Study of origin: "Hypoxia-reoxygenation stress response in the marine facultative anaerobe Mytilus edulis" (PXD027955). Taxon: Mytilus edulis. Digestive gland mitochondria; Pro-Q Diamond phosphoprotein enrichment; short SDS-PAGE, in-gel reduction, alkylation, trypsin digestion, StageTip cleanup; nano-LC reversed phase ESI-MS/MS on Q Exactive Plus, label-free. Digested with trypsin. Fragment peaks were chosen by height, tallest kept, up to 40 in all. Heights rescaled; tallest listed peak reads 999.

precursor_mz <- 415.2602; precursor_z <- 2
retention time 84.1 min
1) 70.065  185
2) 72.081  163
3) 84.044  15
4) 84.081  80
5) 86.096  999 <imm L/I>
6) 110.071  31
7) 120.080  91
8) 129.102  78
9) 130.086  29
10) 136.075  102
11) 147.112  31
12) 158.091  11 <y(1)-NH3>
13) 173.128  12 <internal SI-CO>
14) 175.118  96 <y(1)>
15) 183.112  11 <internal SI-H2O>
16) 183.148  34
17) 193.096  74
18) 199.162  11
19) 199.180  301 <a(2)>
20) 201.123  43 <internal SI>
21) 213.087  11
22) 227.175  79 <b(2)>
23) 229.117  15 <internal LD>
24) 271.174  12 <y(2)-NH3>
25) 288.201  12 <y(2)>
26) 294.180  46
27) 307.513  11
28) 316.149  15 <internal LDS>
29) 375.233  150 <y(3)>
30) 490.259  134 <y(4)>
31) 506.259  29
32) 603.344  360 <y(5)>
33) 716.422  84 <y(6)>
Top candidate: LLLDSIR
How sure: favoured
Other contenders: IIIDSIR - outside chance
Leucine and isoleucine cannot be told apart here.